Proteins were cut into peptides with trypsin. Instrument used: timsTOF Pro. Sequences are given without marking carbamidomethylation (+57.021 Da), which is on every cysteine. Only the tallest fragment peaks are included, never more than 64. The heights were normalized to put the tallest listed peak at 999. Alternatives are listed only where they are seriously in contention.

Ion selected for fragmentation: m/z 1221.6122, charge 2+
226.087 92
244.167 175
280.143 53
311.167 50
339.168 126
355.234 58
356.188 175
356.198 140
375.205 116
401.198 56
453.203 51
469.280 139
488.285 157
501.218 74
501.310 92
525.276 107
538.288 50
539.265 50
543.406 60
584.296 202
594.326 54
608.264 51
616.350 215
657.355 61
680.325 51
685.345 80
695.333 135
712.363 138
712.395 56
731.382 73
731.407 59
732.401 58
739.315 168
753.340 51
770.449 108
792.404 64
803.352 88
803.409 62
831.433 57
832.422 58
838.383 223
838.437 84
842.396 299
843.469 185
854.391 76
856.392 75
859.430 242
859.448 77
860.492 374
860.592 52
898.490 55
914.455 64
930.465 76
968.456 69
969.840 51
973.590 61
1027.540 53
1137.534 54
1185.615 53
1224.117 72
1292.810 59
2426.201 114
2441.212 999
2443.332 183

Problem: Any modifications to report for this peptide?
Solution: No reportable modification.

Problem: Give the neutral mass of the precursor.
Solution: Taking the proton mass 1.00728 off the m/z and then multiplying by 2 gives 2441.210 Da.

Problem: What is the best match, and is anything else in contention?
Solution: NQLLDQFPNIDDWLNQIMPK (very high, 99%)

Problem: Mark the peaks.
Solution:
b7-NH3: 842.396
b7: 859.430
y5: 616.350
b5: 584.296
y7: 843.469
b3: 356.188
y2: 244.167
y4: 488.285
b4: 469.280
b6: 712.363
b6-NH3: 695.333
b3-NH3: 339.168
y3: 375.205
y13++: 792.404
int(QLL): 355.234
a7: 831.433

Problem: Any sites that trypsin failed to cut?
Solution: It has none.

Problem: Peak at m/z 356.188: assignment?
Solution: The ion at m/z 356.188 is b3, corresponding to the first 3 residues (NQL), charge 1+.

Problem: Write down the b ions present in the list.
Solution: b3, b4, b5, b6 and b7.

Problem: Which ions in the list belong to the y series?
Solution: y2, y3, y4, y5, y7 and y13.